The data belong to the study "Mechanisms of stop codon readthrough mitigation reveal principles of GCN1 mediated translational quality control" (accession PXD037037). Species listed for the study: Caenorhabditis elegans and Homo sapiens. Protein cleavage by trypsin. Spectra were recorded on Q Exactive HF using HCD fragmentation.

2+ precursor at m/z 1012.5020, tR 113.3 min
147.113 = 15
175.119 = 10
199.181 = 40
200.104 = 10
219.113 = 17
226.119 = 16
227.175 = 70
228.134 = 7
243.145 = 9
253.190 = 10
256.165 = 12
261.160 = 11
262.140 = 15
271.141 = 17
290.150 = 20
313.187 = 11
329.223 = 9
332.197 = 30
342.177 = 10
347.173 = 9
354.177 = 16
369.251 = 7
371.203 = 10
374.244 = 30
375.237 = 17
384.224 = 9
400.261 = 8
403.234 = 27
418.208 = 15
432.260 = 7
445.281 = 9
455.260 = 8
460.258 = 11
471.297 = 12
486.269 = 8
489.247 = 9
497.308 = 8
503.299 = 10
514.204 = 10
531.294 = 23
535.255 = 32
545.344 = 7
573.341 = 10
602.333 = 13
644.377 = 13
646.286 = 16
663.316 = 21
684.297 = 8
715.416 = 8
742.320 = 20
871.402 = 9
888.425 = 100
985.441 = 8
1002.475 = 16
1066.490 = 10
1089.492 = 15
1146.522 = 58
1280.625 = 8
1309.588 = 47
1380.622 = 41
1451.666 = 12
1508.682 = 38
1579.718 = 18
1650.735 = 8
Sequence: ILFAAGAAYGSNPQQC(+57.02)LDK
How sure: confident
Other possibilities: -
Modifications: carbamidomethylation on C16
Chemical formula: C89H138N24O28S
Precursor error: +3.0 ppm
Bonds covered: 15 of 18
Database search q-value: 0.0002
Protein match: Fungal lipase-type domain-containing protein (CELE_T21H3.1, H2KZV5)
Residues: 45-63
Taxon: Caenorhabditis elegans
Neutral mass: 2022.989 Da
Labelled peaks: 147.11: y1 | 199.18: a2 | 200.10: int(AAG) | 219.11: int(FA) | 226.12: int(PQ) | 227.18: b2 | 261.16: int(LF) | 262.14: y2 | 271.14: int(AAGA) | 290.15: int(FAA) | 332.20: int(LFA) | 347.17: int(FAAG) | 354.18: int(PQQ) | 374.24: b3 | 403.23: int(LFAA) | 445.28: b4 | 535.26: y4 | 545.34: a6 | 573.34: b6 | 644.38: b7 | 646.29: y5-NH3 | 663.32: y5 | 715.42: b8 | 742.32: int(PQQC(+57.02)LD) | 871.40: y7-NH3 | 888.43: y7 | 985.44: y8-NH3 | 1002.48: y8 | 1089.49: y9 | 1146.52: y10 | 1309.59: y11 | 1380.62: y12 | 1451.67: y13 | 1508.68: y14 | 1579.72: y15